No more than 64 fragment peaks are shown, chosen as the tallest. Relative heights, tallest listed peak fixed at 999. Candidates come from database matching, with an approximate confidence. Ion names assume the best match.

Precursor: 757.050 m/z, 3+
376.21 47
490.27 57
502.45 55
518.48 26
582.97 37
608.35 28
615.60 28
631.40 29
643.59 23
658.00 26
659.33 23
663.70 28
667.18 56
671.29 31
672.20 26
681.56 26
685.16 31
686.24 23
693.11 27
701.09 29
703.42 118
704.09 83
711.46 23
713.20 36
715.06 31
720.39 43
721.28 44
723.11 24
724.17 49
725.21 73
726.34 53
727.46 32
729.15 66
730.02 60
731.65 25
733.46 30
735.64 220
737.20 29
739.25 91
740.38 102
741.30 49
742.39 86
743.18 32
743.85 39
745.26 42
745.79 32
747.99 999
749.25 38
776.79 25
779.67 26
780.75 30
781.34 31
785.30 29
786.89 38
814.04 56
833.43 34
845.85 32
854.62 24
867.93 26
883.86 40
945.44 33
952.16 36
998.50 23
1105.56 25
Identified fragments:
ion	m/z
y8	945.44
y9 +C(cam)	1105.56
Peptide: (tmt)-QIHENQGQC(cam)C(cam)GLIDLVR, 90%
Chemical formula: C91[13C]4H158N29[15N]O30S2 | Bonds covered: 2 of 16 | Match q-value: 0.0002 | Source protein: Nesprin-1 (Syne1, Q6ZWR6) | Location: 2071-2087 | Protein's organism: Mus musculus

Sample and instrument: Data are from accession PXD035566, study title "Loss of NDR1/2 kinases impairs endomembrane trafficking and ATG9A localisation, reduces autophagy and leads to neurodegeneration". The biological material was derived from Mus musculus. Sample details: strain: C57BL/6J background; material: hippocampus; time: postnatal day 20; extract: total proteome (phospho-enrichment flow-through), high-pH reversed-phase fraction; tmt mix: 5 control and 5 Ndr1/2 double knockout hippocampi; fraction: high-pH fraction 4. The peptides result from digestion with trypsin. Fragment spectra were generated by CID and measured on Orbitrap Eclipse. Expect fragment mass errors of up to 0.5 m/z.